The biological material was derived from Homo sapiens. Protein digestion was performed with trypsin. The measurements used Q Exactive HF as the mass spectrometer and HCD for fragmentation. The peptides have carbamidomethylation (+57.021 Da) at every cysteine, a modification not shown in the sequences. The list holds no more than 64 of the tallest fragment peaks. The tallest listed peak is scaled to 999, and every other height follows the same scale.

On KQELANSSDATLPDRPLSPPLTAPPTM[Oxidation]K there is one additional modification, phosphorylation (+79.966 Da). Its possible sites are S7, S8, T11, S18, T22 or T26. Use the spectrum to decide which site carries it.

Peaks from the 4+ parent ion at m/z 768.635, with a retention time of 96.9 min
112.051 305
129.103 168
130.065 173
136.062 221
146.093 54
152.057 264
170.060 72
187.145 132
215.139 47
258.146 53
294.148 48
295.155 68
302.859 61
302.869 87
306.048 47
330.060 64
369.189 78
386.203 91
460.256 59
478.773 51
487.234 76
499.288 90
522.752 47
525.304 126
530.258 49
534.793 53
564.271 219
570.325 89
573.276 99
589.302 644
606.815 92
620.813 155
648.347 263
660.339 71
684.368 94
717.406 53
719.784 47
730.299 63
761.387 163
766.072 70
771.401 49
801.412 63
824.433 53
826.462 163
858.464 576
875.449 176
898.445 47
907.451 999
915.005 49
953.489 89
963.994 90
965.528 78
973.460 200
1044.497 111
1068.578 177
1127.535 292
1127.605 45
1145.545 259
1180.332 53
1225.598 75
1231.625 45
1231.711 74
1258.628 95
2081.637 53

Localization to S18 is in line with y10++ at 534.793, y7 at 761.387 and y10 at 1068.578; localization to T22 is not. Placement on S18 fits b11++ at 573.276, y16++ at 907.451 and b11 at 1145.545; placement on T11 does not. There is a fit between y5 at 589.302, y7 at 761.387 and y10 at 1068.578 and S18, and none between y5 at 589.302, y7 at 761.387 and y10 at 1068.578 and T26. The peptide is KQELANSSDATLPDRPLS[Phospho]PPLTAPPTM[Oxidation]K; the site is S18.

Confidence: 0.99
Peak annotations: 129.103 [y1-H2O], 187.145 [internal-TL-CO], 215.139 [internal-TL], 294.148 [y2], 295.155 [y5++], 369.189 [internal-PDR], 386.203 [b3], 487.234 [b9++], 499.288 [b4], 522.752 [b10++], 525.304 [y5-CH4SO], 534.793 [y10++], 564.271 [b11-H2O++], 570.325 [b5], 573.276 [b11++], 589.302 [y5], 620.813 [b12-H2O++], 660.339 [y6], 684.368 [b6], 761.387 [y7], 771.401 [b7], 801.412 [y14++], 858.464 [y16-H3PO4++], 875.449 [y16-CH4SO++], 898.445 [y16-H2O++], 907.451 [y16++], 915.005 [y17-H3PO4++], 953.489 [b18-H3PO4++], 963.994 [y17++], 965.528 [y18-H3PO4++], 973.460 [b9], 1044.497 [b10], 1068.578 [y10], 1127.535 [b11-H2O], 1145.545 [b11], 1258.628 [b12]